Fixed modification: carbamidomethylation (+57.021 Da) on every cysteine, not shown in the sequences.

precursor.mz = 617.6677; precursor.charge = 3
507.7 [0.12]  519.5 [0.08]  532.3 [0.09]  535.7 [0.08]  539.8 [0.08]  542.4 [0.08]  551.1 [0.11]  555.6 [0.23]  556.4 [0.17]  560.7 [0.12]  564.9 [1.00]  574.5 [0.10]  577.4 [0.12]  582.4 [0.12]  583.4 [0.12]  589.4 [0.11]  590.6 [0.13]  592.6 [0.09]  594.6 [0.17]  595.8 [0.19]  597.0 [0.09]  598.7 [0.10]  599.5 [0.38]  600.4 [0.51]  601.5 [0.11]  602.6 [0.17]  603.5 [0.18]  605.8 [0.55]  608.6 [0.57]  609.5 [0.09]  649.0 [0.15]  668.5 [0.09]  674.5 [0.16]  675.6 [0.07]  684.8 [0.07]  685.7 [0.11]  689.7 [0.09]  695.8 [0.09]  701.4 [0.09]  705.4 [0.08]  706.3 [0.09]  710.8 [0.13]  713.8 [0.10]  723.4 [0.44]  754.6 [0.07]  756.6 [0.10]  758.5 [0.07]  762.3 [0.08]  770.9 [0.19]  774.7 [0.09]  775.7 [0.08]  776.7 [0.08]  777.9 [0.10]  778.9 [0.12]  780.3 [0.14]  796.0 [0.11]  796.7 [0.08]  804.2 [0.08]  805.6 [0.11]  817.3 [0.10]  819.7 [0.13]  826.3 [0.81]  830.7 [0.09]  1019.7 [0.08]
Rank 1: QIAPAIEPSNGVDIIDAK 0.90
Error: +1.5 ppm | Share of listed intensity explained: 21% | Cleavages seen: 5 of 17 | Organism: Staphylococcus aureus | Residues whose order the peaks leave open: Q1-I2, A3-I6, P8-N10, G11-V12, D13-K18
Peak annotations:
542.4 y5-NH3
564.9 y11²⁺
589.4 b12²⁺
594.6 b6
674.5 y6
675.6 y6 iso1
723.4 b7
805.6 y16²⁺
830.7 y8

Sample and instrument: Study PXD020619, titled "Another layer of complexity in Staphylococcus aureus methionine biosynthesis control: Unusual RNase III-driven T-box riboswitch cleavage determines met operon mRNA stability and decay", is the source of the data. The sample derives from Staphylococcus aureus subsp. aureus str. Newman. Digestion was done with trypsin. Fragmentation used: CID. The fragment scans are low resolution (about ±0.5 m/z).